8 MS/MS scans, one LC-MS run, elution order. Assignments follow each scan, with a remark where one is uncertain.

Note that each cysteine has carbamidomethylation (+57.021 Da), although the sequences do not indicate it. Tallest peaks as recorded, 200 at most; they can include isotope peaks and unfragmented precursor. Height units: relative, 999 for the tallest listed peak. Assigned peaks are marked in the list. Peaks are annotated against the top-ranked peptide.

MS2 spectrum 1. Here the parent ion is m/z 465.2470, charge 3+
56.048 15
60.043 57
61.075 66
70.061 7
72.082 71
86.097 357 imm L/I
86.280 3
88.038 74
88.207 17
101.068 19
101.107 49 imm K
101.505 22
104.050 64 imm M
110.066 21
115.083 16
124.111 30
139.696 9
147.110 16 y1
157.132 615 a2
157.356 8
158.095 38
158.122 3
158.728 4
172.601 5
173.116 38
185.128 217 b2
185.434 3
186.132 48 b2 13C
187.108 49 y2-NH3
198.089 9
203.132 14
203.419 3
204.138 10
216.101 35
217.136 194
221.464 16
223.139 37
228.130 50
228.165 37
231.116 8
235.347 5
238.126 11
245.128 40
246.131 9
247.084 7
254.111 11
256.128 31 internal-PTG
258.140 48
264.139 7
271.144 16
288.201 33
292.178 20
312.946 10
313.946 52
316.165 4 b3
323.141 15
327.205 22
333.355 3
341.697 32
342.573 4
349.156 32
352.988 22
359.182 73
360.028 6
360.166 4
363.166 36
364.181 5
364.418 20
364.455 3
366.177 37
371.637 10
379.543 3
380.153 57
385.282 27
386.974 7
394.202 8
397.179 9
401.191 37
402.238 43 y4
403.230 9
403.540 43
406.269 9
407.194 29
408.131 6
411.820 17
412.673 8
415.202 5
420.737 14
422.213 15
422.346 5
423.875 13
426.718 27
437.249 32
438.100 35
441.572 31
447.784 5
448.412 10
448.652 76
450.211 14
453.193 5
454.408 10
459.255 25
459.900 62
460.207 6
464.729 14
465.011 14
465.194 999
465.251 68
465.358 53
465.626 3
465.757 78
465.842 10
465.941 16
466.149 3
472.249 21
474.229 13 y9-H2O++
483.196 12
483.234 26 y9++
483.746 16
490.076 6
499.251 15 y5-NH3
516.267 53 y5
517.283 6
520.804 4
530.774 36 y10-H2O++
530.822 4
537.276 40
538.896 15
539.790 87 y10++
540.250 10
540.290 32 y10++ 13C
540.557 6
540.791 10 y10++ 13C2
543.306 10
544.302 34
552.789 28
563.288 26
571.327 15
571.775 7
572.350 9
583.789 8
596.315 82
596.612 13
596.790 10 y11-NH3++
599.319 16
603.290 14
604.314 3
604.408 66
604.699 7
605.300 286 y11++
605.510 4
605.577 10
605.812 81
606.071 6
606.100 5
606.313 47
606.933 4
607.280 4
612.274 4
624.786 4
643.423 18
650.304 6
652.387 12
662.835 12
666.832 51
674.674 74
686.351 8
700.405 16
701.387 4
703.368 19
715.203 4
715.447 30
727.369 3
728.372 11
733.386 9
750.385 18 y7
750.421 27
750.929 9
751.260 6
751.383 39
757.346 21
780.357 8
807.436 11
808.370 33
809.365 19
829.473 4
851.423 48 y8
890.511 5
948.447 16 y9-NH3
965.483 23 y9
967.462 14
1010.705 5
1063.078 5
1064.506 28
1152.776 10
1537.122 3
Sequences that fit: {"AIMINTPHNPTGK": 0.99}
Modifications: none
Formula: C60H100N18O18S
From protein: Methionine aminotransferase (L484_020169, W9QYB1)
Location: 232-244
Neutral mass: 1392.719 Da
Order not fixed by the main ion series: A1-I2, P7-H8, P10-G12

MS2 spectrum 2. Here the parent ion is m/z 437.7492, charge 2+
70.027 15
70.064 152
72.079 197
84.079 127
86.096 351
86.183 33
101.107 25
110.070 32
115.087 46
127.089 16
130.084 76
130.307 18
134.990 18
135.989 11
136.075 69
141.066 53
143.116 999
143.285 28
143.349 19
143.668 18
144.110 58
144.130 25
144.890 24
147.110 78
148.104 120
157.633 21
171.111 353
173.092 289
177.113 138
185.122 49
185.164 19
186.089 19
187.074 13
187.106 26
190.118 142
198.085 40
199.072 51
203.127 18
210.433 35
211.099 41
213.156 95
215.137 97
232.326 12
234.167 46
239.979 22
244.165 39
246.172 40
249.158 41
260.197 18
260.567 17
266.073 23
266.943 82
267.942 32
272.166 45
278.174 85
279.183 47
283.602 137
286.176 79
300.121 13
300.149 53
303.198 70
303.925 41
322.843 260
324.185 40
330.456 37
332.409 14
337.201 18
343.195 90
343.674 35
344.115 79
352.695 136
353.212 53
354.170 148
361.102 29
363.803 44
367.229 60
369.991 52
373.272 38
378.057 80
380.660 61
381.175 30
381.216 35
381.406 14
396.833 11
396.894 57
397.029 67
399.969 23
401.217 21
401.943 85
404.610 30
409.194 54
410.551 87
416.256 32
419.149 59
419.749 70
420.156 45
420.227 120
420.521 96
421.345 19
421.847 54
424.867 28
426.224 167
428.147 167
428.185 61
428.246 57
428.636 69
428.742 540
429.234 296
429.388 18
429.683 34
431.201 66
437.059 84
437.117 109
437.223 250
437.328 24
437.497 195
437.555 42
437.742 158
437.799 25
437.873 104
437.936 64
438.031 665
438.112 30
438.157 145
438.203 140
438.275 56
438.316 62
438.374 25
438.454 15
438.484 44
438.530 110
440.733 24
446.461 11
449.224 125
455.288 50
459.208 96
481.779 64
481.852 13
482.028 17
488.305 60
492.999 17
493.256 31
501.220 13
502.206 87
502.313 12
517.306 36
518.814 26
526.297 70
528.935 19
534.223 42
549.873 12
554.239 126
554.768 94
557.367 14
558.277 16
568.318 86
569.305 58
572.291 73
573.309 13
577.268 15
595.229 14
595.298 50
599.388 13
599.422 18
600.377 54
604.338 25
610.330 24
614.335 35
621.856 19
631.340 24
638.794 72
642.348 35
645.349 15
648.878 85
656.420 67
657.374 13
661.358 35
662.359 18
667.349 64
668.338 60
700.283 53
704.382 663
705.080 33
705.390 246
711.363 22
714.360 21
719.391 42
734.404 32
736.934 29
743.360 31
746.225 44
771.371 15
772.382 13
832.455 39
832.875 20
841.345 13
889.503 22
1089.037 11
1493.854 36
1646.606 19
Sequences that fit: no peptide assigned
Neutral mass: 873.484 Da

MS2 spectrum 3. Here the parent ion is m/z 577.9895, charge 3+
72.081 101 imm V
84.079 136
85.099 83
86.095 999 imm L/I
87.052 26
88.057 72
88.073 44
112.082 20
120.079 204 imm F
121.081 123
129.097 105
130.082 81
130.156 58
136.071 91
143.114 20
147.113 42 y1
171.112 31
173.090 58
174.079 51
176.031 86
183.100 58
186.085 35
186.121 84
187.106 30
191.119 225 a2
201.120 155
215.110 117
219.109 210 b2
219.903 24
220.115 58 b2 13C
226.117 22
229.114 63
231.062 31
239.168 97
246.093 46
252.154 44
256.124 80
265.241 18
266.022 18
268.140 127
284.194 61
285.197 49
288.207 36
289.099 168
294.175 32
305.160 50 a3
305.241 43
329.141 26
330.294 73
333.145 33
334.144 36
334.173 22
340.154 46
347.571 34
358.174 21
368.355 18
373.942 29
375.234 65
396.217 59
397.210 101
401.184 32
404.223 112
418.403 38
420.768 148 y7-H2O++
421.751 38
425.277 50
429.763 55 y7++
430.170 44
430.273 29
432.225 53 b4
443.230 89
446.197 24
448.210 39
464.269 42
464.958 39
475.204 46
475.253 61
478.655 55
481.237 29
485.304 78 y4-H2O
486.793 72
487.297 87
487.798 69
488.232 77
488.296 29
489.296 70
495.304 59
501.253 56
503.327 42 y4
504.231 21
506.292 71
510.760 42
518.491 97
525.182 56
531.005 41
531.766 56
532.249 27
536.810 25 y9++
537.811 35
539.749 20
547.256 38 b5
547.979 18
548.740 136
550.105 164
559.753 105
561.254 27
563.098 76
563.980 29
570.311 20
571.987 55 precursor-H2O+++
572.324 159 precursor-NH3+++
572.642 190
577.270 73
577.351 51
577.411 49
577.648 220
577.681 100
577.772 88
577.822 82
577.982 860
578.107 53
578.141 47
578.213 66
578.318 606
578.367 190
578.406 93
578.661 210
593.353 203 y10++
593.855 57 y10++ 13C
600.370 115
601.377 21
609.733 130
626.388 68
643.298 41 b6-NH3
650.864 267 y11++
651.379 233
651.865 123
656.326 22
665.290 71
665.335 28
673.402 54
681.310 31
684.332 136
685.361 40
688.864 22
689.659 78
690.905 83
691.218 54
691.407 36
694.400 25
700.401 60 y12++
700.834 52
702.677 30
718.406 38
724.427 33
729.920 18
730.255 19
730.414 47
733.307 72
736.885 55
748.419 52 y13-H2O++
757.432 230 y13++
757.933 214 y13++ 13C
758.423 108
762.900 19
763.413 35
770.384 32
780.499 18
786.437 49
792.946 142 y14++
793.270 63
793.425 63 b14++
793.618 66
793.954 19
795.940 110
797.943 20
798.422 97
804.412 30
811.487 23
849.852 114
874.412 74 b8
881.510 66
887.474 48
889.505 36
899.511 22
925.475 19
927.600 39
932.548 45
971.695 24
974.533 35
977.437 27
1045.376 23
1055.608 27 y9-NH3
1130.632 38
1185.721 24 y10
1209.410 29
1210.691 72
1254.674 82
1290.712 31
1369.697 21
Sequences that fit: {"FANVDIVDEIIKLDK": 0.99}
Modifications: none
Formula: C79H130N18O25
From protein: serine--tRNA ligase (L484_001167, W9RWJ2)
Location: 26-40
Neutral mass: 1730.947 Da
Order not fixed by the main ion series: V7-D8, E9-I11, K12-D14

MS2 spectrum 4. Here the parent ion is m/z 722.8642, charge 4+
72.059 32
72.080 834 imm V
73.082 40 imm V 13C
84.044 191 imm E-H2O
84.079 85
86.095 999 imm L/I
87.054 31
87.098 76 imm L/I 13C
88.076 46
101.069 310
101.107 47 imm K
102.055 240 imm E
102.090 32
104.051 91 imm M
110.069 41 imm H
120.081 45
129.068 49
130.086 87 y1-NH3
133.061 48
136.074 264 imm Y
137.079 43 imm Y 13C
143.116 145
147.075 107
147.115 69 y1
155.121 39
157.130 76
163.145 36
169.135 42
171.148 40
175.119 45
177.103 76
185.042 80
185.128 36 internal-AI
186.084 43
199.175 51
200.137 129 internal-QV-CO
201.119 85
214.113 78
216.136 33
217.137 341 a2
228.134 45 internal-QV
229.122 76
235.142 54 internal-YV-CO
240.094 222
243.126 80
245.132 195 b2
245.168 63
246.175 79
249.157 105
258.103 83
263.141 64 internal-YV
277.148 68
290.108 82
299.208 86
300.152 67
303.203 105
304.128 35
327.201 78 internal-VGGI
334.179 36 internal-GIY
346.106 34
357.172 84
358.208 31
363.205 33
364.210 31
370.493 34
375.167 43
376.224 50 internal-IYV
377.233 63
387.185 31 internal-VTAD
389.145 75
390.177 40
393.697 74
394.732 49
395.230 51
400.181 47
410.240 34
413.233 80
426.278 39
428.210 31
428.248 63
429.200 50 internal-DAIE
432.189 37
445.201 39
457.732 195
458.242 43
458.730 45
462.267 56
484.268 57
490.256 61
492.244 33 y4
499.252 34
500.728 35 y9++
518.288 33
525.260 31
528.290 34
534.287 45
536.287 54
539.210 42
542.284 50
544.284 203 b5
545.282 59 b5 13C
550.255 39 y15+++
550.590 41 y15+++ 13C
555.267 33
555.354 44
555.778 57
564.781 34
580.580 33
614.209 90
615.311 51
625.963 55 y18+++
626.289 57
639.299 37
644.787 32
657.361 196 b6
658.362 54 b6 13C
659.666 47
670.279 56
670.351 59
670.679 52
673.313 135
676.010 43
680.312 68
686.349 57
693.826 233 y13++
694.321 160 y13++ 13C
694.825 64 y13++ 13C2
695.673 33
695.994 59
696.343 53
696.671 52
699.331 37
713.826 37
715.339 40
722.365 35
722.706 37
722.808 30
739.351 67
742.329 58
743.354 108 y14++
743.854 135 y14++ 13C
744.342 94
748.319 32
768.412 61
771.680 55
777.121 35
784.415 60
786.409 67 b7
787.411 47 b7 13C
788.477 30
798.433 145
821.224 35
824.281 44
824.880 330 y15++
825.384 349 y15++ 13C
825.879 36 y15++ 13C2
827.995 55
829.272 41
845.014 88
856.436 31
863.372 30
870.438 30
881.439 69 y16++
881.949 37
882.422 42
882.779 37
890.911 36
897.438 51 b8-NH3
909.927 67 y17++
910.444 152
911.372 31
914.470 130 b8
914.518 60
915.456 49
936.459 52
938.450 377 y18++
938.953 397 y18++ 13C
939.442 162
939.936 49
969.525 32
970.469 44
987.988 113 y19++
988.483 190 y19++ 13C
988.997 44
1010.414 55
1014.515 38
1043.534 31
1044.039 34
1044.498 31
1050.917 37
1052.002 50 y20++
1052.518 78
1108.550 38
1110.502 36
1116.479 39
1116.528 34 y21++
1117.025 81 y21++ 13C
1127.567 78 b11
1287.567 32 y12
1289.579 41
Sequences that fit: {"MILDAIEQVGGIYVVTADHGNAEDMVK": 0.90}
Modifications: none
Formula: C125H202N32O42S2
From protein: 2,3-bisphosphoglycerate-independent phosphoglycerate mutase (L484_022764, W9SCE4)
Location: 454-480
Neutral mass: 2887.428 Da
Order not fixed by the main ion series: M1-I2, L3-A5, T16-D18, H19-E23, D24-V26

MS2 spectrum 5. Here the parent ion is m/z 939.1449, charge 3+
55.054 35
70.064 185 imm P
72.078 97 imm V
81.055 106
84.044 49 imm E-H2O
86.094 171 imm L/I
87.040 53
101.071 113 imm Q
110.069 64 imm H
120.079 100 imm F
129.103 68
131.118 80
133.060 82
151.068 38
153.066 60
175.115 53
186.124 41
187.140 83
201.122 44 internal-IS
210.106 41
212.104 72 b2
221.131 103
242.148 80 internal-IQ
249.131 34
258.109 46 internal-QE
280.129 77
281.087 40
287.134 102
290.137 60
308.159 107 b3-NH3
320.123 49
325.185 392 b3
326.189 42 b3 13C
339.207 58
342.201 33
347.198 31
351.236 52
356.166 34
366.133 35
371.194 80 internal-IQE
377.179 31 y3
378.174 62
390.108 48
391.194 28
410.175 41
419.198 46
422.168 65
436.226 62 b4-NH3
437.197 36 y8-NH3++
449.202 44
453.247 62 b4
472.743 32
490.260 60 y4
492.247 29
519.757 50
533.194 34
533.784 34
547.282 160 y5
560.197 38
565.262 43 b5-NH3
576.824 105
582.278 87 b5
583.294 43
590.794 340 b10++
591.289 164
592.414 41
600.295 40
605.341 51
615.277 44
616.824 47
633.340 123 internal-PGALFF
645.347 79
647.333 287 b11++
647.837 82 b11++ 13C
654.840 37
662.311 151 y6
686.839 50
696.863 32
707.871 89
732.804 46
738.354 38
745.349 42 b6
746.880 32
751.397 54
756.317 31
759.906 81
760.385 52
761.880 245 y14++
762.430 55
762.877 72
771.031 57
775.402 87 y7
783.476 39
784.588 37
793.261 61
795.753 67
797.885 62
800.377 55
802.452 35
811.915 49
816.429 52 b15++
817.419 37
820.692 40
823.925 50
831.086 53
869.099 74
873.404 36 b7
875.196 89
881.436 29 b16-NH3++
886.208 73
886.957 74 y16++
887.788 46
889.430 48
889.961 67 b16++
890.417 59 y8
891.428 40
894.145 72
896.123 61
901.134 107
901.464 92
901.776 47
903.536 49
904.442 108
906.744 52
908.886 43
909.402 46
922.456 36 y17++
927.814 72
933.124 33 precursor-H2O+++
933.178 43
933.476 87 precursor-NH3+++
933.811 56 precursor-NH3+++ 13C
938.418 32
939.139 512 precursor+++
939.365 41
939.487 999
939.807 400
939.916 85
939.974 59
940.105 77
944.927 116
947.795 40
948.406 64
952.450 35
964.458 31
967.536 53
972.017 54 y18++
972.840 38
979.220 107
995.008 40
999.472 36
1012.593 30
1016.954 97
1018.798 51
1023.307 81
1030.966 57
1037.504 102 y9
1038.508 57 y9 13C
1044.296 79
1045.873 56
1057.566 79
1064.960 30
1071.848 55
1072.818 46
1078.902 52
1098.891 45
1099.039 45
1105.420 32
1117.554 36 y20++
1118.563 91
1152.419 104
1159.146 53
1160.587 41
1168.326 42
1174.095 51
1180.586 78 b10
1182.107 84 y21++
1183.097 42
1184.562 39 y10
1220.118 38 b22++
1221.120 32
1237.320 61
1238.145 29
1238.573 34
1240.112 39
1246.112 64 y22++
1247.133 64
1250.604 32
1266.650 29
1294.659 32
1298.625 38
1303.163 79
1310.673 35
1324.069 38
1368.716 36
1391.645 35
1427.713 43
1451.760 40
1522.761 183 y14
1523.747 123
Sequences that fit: {"NPIQEYQVAHIPGALFFDIDGISDR": 0.99}
Modifications: none
Formula: C128H191N33O39
From protein: Sulfurtransferase (L484_003021, W9R534)
Location: 112-136
Neutral mass: 2814.413 Da
Order not fixed by the main ion series: N1-P2, P12-L15, S23-R25

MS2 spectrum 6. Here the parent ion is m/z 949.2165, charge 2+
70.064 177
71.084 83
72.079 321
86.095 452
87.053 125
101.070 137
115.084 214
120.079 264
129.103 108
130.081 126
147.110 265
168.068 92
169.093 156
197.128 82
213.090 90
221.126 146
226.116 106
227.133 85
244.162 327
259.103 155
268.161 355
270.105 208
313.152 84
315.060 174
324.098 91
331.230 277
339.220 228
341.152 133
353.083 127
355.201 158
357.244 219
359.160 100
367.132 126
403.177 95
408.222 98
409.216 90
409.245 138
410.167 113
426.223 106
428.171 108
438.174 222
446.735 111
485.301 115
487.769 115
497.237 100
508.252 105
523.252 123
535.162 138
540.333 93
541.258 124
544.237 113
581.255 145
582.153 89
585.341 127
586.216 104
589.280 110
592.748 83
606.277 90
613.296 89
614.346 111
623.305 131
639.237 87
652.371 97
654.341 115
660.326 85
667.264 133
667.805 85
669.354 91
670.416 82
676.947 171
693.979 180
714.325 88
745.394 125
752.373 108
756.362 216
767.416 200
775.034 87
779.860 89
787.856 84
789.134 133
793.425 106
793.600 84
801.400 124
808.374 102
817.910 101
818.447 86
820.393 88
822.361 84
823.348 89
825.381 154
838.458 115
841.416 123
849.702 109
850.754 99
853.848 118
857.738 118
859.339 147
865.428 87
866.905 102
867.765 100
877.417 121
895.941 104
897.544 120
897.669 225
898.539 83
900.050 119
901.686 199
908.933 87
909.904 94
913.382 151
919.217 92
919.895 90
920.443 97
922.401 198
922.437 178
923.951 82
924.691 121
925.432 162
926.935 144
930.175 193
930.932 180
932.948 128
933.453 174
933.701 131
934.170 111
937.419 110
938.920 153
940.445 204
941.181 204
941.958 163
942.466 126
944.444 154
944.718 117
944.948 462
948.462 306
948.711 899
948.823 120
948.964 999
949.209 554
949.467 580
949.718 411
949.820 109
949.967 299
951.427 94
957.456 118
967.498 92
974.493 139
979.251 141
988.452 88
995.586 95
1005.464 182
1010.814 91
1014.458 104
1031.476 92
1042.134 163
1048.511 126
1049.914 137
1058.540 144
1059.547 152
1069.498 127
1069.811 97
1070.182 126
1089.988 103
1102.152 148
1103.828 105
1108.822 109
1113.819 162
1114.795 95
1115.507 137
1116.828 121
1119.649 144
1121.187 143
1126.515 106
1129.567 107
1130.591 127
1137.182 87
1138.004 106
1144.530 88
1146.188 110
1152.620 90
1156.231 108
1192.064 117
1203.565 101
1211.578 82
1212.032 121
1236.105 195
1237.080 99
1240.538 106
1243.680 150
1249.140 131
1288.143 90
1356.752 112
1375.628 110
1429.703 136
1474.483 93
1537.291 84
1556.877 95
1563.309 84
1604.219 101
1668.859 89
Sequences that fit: unknown
Neutral mass: 1896.418 Da

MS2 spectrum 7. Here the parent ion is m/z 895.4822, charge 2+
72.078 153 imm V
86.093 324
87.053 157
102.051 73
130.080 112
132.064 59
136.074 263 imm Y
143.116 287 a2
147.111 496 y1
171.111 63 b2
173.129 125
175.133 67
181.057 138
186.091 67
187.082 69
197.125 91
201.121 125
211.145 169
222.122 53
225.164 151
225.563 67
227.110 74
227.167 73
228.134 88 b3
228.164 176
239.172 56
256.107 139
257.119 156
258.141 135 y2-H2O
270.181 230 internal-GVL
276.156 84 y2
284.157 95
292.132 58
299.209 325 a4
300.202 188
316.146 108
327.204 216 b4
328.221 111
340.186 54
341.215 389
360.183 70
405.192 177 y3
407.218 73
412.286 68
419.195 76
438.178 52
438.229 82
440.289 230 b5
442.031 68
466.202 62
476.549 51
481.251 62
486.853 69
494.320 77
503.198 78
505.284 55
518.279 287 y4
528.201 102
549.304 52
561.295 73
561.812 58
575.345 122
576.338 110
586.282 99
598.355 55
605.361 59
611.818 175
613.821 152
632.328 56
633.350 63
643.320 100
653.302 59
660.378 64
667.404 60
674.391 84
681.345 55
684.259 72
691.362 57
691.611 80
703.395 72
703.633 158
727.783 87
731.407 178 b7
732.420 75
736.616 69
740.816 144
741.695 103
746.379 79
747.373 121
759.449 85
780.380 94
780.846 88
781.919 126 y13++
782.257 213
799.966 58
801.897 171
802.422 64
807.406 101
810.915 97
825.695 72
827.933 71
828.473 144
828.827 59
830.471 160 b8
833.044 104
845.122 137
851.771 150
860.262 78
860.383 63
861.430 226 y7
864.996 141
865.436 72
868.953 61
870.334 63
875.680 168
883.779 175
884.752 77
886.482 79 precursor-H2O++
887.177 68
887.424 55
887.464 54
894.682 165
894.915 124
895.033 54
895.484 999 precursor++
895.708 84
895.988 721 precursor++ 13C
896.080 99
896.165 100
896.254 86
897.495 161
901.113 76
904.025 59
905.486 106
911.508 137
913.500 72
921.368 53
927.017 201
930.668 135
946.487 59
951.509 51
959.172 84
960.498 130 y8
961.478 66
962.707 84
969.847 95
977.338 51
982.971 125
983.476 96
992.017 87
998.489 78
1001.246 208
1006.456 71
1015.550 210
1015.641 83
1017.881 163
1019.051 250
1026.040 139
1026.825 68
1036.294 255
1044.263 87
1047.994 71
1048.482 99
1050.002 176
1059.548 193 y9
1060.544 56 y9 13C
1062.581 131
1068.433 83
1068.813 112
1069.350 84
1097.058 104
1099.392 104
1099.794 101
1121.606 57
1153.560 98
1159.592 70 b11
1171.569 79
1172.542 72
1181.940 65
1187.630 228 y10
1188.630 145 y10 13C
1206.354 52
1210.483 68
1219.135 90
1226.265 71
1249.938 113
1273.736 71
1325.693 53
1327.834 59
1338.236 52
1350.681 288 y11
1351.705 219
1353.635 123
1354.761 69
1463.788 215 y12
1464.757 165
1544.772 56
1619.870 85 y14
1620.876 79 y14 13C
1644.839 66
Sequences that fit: {"AVGVLYQVVDDILEEK": 0.99}
Modifications: none
Formula: C81H132N18O27
From protein: Heterodimeric geranylgeranyl pyrophosphate synthase small subunit (L484_001146, W9RIP4)
Location: 247-262
Neutral mass: 1788.950 Da
Order not fixed by the main ion series: A1-V2

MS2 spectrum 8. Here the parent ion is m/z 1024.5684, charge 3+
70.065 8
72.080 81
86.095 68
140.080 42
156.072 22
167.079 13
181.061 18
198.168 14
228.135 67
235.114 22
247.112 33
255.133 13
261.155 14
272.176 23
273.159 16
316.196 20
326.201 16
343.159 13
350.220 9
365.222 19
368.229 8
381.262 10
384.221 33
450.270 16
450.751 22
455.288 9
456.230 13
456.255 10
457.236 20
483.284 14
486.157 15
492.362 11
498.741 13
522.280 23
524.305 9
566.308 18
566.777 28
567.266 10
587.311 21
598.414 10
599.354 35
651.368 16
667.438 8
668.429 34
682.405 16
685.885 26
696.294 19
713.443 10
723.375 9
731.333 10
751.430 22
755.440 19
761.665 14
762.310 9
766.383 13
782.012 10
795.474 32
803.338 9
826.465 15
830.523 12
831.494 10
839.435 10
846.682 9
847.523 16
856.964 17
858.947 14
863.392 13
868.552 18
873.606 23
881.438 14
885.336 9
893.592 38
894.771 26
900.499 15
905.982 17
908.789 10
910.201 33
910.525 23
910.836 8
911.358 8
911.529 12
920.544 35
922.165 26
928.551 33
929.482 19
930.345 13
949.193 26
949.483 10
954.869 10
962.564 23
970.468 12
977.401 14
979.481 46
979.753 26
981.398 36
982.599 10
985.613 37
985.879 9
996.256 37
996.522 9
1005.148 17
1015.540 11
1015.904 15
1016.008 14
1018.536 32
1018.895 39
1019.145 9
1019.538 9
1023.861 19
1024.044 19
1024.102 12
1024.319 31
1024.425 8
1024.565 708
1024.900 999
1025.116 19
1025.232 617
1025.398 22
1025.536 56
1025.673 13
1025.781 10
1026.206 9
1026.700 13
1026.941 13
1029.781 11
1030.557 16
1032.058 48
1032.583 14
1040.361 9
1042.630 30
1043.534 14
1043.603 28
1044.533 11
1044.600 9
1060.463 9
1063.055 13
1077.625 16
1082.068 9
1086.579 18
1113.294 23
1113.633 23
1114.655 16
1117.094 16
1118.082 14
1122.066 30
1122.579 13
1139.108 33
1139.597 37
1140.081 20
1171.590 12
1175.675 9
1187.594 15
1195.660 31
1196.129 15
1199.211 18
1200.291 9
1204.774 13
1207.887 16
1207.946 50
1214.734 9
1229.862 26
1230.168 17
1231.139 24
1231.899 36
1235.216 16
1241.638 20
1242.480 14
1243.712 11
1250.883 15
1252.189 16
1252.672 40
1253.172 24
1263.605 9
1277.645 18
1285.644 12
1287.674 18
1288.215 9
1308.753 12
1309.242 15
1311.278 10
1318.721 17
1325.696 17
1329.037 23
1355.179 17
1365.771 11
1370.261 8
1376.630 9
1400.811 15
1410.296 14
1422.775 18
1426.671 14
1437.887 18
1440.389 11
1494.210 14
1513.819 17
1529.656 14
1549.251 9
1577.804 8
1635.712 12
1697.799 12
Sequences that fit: not identified
Neutral mass: 3070.683 Da

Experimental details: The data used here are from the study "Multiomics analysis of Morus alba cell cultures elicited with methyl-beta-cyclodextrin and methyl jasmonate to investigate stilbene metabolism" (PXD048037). Organism(s): Morus alba. Experimental condition: material: suspension culture cells; extract: total protein, phenol extraction, tryptic digest; time: 72 h. The proteins had been digested by trypsin. Setup: 6550 iFunnel Q-TOF LC/MS, CID.